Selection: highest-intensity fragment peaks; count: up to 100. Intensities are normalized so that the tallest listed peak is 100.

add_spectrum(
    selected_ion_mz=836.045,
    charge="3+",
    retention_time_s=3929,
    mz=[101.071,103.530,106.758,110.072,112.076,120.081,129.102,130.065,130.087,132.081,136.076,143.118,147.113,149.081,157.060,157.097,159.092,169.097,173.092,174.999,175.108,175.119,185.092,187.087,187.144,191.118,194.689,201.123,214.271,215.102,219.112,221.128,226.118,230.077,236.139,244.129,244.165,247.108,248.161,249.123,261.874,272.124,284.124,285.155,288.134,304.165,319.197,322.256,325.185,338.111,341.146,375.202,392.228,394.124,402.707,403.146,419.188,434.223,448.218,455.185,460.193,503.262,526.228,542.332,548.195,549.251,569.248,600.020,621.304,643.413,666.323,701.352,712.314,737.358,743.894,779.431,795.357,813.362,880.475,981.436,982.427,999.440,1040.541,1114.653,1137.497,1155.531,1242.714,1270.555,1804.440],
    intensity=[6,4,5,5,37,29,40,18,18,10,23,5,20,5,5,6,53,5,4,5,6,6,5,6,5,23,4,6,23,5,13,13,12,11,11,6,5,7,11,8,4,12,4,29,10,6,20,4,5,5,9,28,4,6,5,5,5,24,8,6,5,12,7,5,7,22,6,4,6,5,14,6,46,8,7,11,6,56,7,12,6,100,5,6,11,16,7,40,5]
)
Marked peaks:
- imm Q, 101.07
- imm F, 120.08
- y1-H2O, 129.10
- y1-NH3, 130.09
- imm Y, 136.08
- y1, 147.11
- int GV, 157.10
- imm W, 159.09
- int AT, 173.09
- int VD, 215.10
- a2, 219.11
- int ND, 230.08
- b2, 247.11
- y2, 248.16
- int GVD, 272.12
- int WT, 288.13
- y3, 319.20
- b3, 375.20
- int YDD, 394.12
- int DDAT, 403.15
- y4, 434.22
- b4, 503.26
- y5, 549.25
- b10++, 569.25
- b5, 666.32
- y6, 712.31
- b6, 737.36
- y7-H2O, 795.36
- y7, 813.36
- y8-H2O, 981.44
- y8, 999.44
- b10, 1137.50
- y10, 1155.53
- y11, 1270.56
Call: (+27.99)-AFKQYANDNGVDGVWTYDDATK
Certainty: 70%
Runners-up: AFK(+27.99)QYANDNGVDGVWTYDDATK 15%; none of these 15%
Same sequence; the site is what is uncertain.
Neutral mass: 2505.113 Da

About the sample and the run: The analysed material came from Homo sapiens. RIME pull-down of endogenous FOXC1 interactors in two triple-negative breast cancer cell lines (BT-549 and Hs578t), compared with matched IgG negative controls, to identify FOXC1 cofactors. Two biological replicates per antibody and cell line. Recorded for this sample: strain: Hs578t; material: cells (chromatin lysate); health: triple-negative breast cancer; medium: DMEM/F-12 with 10% FBS; treatment: IgG control pull-down; extract: RIME immunoprecipitation, on-bead tryptic digest. Cleaved with trypsin. The peptide ions were fragmented by HCD; the mass spectrometer was Q Exactive HF.